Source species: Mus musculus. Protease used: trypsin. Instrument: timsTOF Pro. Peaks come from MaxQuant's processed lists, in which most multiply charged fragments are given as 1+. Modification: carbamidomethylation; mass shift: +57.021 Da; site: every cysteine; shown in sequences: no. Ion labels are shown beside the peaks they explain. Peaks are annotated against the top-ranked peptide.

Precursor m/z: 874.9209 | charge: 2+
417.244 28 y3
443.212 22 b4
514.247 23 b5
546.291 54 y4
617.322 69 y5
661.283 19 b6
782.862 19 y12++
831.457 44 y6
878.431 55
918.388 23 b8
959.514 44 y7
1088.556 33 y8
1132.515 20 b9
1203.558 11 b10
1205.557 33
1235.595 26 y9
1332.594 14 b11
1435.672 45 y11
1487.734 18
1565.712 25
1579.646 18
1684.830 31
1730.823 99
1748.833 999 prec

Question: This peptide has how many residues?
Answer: A total of 14 residues.

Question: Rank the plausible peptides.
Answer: ALEEAM(ox)EQK(hib)AELER
Match probability: 90%

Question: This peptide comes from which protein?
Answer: Myosin-9 (Myh9, Q8VDD5), residues 1484 to 1497.

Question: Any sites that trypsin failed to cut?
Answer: No, none.

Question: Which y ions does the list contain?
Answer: y3, y4, y5, y6, y7, y8, y9, y11 and y12.

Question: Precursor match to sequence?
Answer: Error -1.5 ppm vs. calculated m/z 874.9222.